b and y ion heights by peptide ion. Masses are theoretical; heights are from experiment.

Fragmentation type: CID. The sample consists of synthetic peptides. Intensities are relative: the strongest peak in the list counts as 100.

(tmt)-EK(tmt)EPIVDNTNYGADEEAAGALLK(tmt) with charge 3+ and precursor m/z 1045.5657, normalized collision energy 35
358.739;2% b2++
359.213;5% b1
376.276;32% y1
423.260;9% b3++
471.787;4% b4++
489.360;30% y2
528.329;14% b5++
577.863;11% b6++
602.444;36% y3
635.376;56% b7++
673.481;21% y4
692.398;11% b8++
716.471;5% b2
730.502;80% y5
742.922;20% b9++
768.909;4% y13++
799.943;56% b10++
801.540;73% y6
825.930;2% y14++
845.513;20% b3
872.577;54% y7
881.475;78% b11++
909.986;45% b12++
933.476;2% y16++
942.566;2% b4
945.504;53% b13++
1001.619;29% y8
1003.018;66% b14++
1055.650;9% b5
1067.539;35% b15++
1097.065;1% y19++
1130.662;36% y9
1132.060;56% b16++
1145.592;2% y20++
1154.719;17% b6
1167.579;87% b17++
1203.097;100% b18++
1210.113;1% y21++
1231.608;37% b19++
1245.689;31% y10
1267.127;64% b20++
1269.745;23% b7
1316.726;14% y11
1323.669;57% b21++
1373.747;45% y12
1380.211;41% b22++
1383.788;8% b8
1388.742;5% y22++
1484.836;6% b9
1536.811;9% y13
1598.879;8% b10
1650.854;6% y14
1751.901;1% y15
1761.942;4% b11
1818.964;1% b12
1865.944;10% y16
1980.971;2% y17

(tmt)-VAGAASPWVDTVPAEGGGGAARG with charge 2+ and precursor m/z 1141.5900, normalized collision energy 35
329.239;5% b1
400.276;7% b2
457.297;10% b3
488.258;1% y6
499.754;4% y12++
528.334;19% b4
545.279;1% y7
599.371;19% b5
602.300;15% y8
686.403;100% b6
731.343;4% y9
750.365;2% y16++
783.456;5% b7
798.892;3% y17++
802.380;5% y10
842.408;3% y18++
877.926;1% y19++
899.433;61% y11
913.445;4% y20++
941.956;4% y21++
969.536;14% b8
977.474;2% y22++
998.501;7% y12
1068.604;16% b9
1099.549;47% y13
1104.074;8% b22++
1183.631;28% b10
1214.576;14% y14
1284.679;9% b11
1313.644;7% y15
1383.747;17% b12
1499.724;3% y16
1551.837;1% b14
1596.776;27% y17
1680.879;3% b15
1683.808;11% y18
1754.846;5% y19
1825.883;2% y20
1882.904;2% y21
1953.941;4% y22

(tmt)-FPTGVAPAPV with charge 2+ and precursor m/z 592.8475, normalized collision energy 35
215.139;54% y2
286.176;2% y3
377.239;3% b1
383.229;69% y4
454.266;44% y5
553.334;3% y6
575.339;11% b3
731.429;50% b5
802.466;100% b6
808.456;2% y9
970.556;78% b8

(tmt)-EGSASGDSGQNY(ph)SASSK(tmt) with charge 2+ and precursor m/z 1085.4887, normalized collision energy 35
359.213;7% b1
376.276;4% y1
416.234;1% b2
463.308;7% y2
503.266;6% b3
550.340;11% y3
574.303;15% b4
621.377;6% y4
625.784;1% y9++
661.335;14% b5
708.409;8% y5
718.357;4% b6
726.814;1% y11++
833.384;100% b7
834.359;23% y14++
877.875;3% y15++
906.386;1% y16++
920.416;12% b8
951.439;5% y6
977.437;12% b9
1065.482;9% y7
1105.496;7% b10
1219.539;8% b11
1250.562;11% y9
1337.594;69% y10
1452.620;3% y11
1462.568;4% b12
1509.642;6% y12
1596.674;12% y13
1667.711;3% y14
1707.670;2% b15
1794.702;3% b16
1811.765;5% y16

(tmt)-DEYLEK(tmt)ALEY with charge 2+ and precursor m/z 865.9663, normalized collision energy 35
345.197;9% b1
474.240;10% b2
618.847;15% b6++
637.303;8% b3
654.366;24% b7++
693.871;1% y9++
710.908;25% b8++
750.387;7% b4
775.429;100% b9++
852.503;9% y5
879.430;10% b5
981.545;6% y6
1094.630;5% y7
1236.688;1% b6
1257.693;6% y8
1386.735;5% y9